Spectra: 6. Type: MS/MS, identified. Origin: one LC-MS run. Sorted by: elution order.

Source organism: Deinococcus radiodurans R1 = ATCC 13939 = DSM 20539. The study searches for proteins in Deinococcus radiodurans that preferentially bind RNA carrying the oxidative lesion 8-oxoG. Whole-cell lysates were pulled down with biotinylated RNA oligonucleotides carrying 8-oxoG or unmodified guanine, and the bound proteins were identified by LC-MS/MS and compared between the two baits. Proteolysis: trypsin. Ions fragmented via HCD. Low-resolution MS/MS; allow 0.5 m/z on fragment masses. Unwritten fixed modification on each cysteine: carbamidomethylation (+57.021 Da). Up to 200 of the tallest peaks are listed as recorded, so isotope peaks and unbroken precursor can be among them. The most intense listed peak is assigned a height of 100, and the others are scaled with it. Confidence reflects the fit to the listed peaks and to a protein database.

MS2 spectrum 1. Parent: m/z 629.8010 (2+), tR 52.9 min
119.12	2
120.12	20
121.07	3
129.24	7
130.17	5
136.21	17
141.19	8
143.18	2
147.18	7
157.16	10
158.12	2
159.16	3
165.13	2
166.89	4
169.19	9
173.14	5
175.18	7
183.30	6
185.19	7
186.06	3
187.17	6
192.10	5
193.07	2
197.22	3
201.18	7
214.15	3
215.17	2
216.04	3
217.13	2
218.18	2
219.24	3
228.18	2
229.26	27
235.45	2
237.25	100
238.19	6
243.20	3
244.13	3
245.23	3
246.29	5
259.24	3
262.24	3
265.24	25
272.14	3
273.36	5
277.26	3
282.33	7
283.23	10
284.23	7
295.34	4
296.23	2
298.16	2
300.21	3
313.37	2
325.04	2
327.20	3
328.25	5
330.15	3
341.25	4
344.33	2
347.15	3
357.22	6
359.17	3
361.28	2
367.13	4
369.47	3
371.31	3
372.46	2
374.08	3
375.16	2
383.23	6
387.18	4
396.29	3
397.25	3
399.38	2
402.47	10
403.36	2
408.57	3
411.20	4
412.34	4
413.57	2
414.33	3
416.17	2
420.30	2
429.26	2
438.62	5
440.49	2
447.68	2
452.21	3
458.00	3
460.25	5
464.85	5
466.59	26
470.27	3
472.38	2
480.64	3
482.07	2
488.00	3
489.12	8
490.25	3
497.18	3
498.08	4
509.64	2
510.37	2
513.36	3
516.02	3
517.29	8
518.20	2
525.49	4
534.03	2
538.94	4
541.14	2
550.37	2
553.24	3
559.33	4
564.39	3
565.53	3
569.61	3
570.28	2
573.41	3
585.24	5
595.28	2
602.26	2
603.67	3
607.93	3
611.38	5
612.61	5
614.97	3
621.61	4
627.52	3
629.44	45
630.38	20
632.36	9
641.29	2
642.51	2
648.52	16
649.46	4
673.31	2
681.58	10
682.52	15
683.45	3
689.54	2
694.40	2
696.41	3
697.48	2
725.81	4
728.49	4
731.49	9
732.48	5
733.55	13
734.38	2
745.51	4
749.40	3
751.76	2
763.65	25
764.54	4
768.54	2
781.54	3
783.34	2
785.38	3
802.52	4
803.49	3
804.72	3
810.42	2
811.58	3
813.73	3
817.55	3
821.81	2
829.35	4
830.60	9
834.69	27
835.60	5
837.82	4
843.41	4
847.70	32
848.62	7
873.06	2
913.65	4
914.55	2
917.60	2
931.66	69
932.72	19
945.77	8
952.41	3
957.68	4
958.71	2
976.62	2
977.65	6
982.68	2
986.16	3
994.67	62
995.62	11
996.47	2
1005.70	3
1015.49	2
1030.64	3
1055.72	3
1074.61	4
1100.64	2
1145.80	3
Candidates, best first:
#1 TYFNTDDGVVK	near certain, 99%
Chemical formula: C56H83N13O20 | Matched intensity: 30% | Taxon: Deinococcus radiodurans | Measured neutral mass: 1257.587 Da
Identified fragments:
237.25  a2+
994.67  y9+
847.70  y8+
229.26  y2-NH3+
265.24  b2+
120.12  imm. F
136.21  imm. Y
733.55  y7+
995.62  y9+ isotope
402.47  y4+
632.36  y6+
830.60  y8-NH3+
147.18  y1+
848.62  y8+ isotope
246.29  y2+
412.34  b3+
627.52  b5+
976.62  y9-H2O+
734.38  y7+ isotope
403.36  y4+ isotope

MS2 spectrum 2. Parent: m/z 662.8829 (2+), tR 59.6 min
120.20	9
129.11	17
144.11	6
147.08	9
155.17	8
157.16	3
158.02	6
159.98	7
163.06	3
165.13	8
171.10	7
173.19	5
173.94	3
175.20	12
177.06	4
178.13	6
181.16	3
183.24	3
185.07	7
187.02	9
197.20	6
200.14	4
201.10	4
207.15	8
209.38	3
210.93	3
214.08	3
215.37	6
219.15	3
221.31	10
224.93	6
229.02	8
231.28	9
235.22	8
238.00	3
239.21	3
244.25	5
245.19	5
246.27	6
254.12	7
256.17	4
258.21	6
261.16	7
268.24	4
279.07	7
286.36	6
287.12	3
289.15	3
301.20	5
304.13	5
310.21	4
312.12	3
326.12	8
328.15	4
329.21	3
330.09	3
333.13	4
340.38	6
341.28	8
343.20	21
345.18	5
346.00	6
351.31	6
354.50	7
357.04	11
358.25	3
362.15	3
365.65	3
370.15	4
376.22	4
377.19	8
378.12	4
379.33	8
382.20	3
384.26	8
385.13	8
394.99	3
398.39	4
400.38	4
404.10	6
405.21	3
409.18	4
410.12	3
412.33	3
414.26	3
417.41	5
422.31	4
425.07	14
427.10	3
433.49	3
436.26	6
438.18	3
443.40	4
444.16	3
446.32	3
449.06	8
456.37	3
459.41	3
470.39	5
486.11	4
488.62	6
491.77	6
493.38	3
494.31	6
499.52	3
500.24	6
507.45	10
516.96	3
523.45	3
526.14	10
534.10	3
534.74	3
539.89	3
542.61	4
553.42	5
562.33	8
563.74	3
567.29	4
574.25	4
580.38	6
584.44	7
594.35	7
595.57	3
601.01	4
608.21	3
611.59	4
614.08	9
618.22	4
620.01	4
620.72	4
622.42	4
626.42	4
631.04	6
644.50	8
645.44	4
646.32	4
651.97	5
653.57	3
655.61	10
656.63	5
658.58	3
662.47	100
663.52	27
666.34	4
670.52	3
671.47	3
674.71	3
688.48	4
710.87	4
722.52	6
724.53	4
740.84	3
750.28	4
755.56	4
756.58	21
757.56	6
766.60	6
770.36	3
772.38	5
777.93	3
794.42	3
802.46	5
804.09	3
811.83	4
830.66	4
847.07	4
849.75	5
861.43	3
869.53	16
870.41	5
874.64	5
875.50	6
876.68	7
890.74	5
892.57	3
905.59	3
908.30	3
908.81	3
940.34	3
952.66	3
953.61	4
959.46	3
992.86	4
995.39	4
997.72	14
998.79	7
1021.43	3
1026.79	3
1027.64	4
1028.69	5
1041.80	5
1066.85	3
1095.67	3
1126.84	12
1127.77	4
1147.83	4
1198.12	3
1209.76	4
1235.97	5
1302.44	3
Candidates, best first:
#1 VVEQLTAQLPAR	near certain, 99%
Chemical formula: C58H101N17O18 | Matched intensity: 14% | Taxon: Deinococcus radiodurans | Measured neutral mass: 1323.751 Da
Identified fragments:
756.58  y7+
343.20  y3+
869.53  y8+ or b8+
997.72  y9+
175.20  y1+
1126.84  y10+
655.61  y6+
171.10  a2+
998.79  y9+ isotope
584.44  y5+
246.27  y2+
757.56  y7+ isotope
656.63  y6+ isotope
724.53  b7-NH3+
310.21  b3-H2O+
1127.77  y10+ isotope
328.15  b3+
181.16  b2-H2O+
670.52  b6+

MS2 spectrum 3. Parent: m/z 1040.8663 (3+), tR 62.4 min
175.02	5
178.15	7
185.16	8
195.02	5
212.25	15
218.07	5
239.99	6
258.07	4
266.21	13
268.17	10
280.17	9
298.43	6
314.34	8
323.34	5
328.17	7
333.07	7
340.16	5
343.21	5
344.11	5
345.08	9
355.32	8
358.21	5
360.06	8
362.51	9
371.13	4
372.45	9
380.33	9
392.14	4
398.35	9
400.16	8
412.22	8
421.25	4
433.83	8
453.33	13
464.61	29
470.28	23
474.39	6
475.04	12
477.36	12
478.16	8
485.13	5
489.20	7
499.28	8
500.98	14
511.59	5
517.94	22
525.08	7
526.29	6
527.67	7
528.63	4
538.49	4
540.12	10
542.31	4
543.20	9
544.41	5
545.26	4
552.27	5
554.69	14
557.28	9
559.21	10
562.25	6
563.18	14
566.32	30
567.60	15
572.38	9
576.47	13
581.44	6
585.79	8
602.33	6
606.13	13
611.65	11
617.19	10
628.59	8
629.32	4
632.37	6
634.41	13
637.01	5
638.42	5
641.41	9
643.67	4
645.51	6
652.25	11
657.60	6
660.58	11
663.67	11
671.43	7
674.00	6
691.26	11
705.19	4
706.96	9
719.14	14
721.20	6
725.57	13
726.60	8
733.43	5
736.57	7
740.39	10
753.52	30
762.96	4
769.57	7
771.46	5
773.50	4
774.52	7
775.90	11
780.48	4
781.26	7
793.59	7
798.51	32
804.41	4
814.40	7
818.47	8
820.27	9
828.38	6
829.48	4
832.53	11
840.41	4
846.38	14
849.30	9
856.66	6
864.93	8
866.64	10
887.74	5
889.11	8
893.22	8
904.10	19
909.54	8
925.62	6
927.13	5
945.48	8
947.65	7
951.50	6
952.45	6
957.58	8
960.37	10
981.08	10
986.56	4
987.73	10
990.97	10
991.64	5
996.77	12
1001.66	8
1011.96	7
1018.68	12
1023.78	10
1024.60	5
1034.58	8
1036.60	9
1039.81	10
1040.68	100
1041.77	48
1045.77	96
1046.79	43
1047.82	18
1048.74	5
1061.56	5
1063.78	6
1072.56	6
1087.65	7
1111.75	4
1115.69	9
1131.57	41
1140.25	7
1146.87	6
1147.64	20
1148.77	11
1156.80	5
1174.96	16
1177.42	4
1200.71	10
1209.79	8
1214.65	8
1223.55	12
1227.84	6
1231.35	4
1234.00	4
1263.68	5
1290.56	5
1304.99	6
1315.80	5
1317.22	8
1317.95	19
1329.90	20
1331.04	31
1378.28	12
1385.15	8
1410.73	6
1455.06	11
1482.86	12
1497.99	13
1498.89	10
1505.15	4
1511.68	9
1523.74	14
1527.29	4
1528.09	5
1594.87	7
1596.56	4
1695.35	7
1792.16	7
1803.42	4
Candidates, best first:
#1 SSQGQPPAPTPVPAPNPPAPTPPAPGPGQGTPR	very likely, 90%
Chemical formula: C138H214N40O43 | Matched intensity: 16% | Taxon: Deinococcus radiodurans | Measured neutral mass: 3119.577 Da
Identified fragments:
1131.57  y12+
753.52  b8+
566.32  y12++
470.28  b5-H2O+
517.94  y11++
1147.64  b12+
1329.90  y14+
1497.99  y16+
1148.77  b12+ isotope
832.53  b9-H2O+
866.64  y9+
1498.89  y16+ isotope
987.73  y21++
617.19  y13++
1317.22  y28++
355.32  y3-H2O+
433.83  y9++
1034.58  y11+
1594.87  y17+
769.57  y8+
951.50  b10+
1315.80  b14+

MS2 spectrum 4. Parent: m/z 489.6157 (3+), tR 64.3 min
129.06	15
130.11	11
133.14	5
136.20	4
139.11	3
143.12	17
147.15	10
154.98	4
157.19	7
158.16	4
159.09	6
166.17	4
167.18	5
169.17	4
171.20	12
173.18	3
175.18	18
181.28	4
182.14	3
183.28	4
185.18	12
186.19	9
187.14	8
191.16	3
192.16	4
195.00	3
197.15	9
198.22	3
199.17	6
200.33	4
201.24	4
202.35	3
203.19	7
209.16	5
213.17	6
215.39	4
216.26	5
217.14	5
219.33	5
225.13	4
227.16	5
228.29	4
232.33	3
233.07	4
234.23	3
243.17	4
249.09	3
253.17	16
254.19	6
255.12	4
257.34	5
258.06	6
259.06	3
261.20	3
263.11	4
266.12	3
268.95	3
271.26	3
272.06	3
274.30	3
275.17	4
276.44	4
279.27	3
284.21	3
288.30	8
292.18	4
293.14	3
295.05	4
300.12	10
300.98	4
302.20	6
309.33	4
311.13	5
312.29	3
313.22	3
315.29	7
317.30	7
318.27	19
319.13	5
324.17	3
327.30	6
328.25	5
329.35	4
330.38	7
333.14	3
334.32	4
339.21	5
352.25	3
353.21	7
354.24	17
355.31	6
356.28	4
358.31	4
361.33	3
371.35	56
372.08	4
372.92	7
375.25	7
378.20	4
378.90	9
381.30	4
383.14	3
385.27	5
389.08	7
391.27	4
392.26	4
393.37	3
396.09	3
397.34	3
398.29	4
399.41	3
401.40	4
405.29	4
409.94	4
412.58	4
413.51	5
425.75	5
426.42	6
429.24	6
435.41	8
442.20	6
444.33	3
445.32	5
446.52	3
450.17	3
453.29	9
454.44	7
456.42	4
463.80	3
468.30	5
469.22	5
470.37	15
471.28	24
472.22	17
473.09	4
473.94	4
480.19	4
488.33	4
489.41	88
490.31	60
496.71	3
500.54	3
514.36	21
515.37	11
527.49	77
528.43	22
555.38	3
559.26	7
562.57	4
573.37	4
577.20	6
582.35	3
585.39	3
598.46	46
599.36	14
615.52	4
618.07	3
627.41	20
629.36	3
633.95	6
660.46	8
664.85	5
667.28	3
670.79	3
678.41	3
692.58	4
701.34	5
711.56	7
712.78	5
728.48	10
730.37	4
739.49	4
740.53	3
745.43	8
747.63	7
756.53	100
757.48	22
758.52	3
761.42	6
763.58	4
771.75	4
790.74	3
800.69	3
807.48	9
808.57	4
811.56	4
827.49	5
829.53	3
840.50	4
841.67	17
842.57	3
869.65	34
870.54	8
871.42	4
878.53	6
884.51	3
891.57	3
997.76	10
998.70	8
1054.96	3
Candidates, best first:
#1 IREDLELAGVPVR	near certain, 99%
Chemical formula: C64H111N19O20 | Matched intensity: 33% | Taxon: Deinococcus radiodurans | Measured neutral mass: 1465.825 Da
Identified fragments:
756.53  b6+
527.49  y5+
371.35  y3+
598.46  y6+
869.65  b7+
757.48  b6+ isotope
528.43  y5+ isotope
514.36  b4+
627.41  b5+
175.18  y1+
354.24  y3-NH3+
470.37  y4+
599.36  y6+ isotope
300.12  y6++
997.76  b9+
378.90  b6++
453.29  y4-NH3+
870.54  b7+ isotope
711.56  y7+
274.30  y2+

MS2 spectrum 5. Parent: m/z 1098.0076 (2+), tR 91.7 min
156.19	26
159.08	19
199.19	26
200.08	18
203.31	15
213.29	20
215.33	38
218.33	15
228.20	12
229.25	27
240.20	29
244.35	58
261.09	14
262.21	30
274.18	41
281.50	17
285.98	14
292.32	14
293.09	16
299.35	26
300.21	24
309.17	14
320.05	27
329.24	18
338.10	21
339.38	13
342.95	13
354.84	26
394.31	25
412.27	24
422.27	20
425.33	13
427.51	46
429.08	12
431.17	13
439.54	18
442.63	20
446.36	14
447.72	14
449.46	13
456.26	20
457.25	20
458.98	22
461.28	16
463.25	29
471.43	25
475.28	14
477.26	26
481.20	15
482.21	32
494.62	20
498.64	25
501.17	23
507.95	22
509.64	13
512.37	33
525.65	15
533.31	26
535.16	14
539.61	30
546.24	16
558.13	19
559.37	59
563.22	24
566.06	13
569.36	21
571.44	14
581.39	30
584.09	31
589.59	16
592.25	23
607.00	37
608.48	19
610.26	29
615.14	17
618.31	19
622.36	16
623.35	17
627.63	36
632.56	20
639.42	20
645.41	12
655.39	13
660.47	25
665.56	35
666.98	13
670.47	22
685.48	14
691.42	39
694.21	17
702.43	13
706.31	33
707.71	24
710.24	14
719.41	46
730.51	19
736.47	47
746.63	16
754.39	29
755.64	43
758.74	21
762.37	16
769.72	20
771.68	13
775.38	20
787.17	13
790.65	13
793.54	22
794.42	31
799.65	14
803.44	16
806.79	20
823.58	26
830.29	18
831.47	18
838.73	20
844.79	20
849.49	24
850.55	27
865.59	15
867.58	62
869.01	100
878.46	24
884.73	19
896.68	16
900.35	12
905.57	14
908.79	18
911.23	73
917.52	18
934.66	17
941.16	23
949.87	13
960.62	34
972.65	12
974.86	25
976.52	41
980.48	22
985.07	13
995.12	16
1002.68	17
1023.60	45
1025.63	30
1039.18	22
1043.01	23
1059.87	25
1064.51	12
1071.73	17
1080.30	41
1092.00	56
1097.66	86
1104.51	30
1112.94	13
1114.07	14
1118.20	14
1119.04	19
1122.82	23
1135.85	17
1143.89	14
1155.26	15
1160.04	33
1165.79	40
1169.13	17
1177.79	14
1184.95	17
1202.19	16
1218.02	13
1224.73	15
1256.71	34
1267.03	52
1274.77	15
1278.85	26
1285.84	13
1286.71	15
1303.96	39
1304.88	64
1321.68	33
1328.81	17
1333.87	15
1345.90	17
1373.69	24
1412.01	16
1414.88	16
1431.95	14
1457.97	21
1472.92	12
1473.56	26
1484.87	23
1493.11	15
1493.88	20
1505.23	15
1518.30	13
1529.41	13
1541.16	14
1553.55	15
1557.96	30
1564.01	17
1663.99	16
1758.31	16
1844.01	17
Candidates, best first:
#1 QDFLQQNGFDPVDASASMPK	very likely, 90%
Chemical formula: C95H143N25O33S | Matched intensity: 7% | Taxon: Deinococcus radiodurans | Measured neutral mass: 2194.001 Da
Identified fragments:
559.37  y11++
244.35  y2+ or b2+
976.52  y18++
691.42  y7+
1321.68  y13+
533.31  y5+
632.56  b5+
1002.68  y10+
1564.01  y15+
905.57  y9+

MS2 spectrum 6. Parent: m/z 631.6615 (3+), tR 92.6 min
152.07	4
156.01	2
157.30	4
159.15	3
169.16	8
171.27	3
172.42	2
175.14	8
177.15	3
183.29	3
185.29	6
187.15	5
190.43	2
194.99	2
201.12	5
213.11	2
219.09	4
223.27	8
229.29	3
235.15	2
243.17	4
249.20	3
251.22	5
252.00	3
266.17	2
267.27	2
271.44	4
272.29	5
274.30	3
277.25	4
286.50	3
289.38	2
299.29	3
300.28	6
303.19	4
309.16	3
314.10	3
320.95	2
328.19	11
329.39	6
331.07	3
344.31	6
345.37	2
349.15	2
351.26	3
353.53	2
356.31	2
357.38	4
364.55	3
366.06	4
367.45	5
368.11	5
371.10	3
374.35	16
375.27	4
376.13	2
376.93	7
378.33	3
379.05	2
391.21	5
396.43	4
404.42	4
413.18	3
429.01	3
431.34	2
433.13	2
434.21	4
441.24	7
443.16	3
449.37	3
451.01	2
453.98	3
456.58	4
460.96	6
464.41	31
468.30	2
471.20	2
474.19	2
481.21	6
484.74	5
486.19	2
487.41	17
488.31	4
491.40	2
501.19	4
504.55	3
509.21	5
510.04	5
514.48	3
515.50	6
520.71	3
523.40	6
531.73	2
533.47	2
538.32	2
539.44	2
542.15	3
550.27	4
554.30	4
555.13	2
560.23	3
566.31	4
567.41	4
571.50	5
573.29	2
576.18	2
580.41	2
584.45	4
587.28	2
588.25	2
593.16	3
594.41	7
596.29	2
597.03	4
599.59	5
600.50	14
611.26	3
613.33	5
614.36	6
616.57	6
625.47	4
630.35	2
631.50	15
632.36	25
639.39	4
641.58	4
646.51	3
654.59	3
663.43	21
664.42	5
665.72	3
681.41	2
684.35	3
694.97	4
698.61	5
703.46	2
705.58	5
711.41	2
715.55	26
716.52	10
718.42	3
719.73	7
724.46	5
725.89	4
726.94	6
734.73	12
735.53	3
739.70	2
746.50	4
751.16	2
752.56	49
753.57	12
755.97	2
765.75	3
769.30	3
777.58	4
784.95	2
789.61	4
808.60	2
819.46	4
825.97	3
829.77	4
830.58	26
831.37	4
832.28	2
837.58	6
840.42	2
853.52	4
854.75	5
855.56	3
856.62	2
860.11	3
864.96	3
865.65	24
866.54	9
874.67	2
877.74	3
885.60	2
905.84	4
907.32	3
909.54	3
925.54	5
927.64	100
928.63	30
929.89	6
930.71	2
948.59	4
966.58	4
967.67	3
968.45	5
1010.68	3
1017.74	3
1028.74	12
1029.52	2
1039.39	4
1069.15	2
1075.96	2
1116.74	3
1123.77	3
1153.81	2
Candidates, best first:
#1 HLDDLSALTPDDLLAQR	near certain, 99%
Chemical formula: C81H133N23O29 | Matched intensity: 39% | Taxon: Deinococcus radiodurans | Measured neutral mass: 1891.963 Da
Identified fragments:
927.64  y8+
752.56  b7+
464.41  y8++
928.63  y8+ isotope
830.58  y7+
715.55  y6+
865.65  b8+
663.43  b6-H2O+
487.41  y4+
374.35  y3+
600.50  y5+
753.57  b7+ isotope
1028.74  y9+
716.52  y6+ isotope
866.54  b8+ isotope
223.27  a2+
594.41  b5+
664.42  b6-H2O+ isotope
488.31  y4+ isotope
966.58  b9+
375.27  y3+ isotope
681.41  b6+